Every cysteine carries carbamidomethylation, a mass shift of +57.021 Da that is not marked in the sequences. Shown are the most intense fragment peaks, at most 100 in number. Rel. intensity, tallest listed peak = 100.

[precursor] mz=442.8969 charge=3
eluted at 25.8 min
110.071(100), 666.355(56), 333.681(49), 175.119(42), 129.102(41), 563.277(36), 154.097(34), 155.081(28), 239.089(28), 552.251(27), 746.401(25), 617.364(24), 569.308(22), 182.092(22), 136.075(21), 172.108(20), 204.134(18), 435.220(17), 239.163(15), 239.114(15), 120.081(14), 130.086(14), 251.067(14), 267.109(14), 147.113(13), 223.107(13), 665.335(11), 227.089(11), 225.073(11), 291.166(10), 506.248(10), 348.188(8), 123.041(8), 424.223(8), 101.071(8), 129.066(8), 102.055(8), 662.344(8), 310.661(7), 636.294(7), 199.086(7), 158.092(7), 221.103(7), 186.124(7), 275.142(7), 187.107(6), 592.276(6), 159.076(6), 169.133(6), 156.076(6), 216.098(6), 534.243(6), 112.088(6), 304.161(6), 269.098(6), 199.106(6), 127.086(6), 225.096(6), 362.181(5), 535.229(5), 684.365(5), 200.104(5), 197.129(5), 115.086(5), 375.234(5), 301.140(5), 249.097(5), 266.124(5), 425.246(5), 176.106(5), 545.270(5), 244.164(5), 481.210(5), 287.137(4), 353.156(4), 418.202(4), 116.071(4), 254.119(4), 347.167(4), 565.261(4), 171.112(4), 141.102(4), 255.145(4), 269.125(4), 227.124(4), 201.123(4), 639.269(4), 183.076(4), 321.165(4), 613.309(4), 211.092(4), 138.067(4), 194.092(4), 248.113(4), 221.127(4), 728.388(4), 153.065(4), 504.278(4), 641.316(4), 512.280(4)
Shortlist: {"AGHSQALVGASGSGK": "99%"}
Mods: none
Calculated mass: 1325.6688 Da
Share of listed intensity explained: 36%
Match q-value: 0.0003
Order not fixed by the main ion series: A1-G2, G9-A10
Explained peaks:
mz,ion
147.113,y_1
204.134,y_2
291.166,y_3
348.188,y_4
435.220,y_5
563.277,y_7
662.344,y_8
129.066,b_2
266.124,b_3
353.156,b_4
481.210,b_5
552.251,b_6
665.335,b_7
129.102,y_1-H2O
130.086,y_1-NH3
186.124,y_2-H2O
187.107,y_2-NH3
545.270,y_7-H2O
248.113,b_3-H2O
534.243,b_6-H2O
535.229,b_6-NH3
746.401,b_8-H2O
101.071,a_2
216.098,internal-GAS
269.125,internal-SQA-H2O
287.137,internal-SQA
110.071,immonium H

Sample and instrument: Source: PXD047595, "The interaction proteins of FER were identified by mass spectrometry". Sample origin: Arabidopsis thaliana. Immunoprecipitation-mass spectrometry was used to identify proteins interacting with the receptor-like kinase FERONIA in Arabidopsis, using FER-GFP transgenic plants. A control pull-down was compared with FER-GFP pull-downs at 0 h and 6 h. Recorded for this sample: genotype: FER-GFP transgenic; treatment: FER-GFP pull-down. The proteins had been digested by trypsin. Spectra were acquired by HCD fragmentation; the instrument was Q Exactive Plus.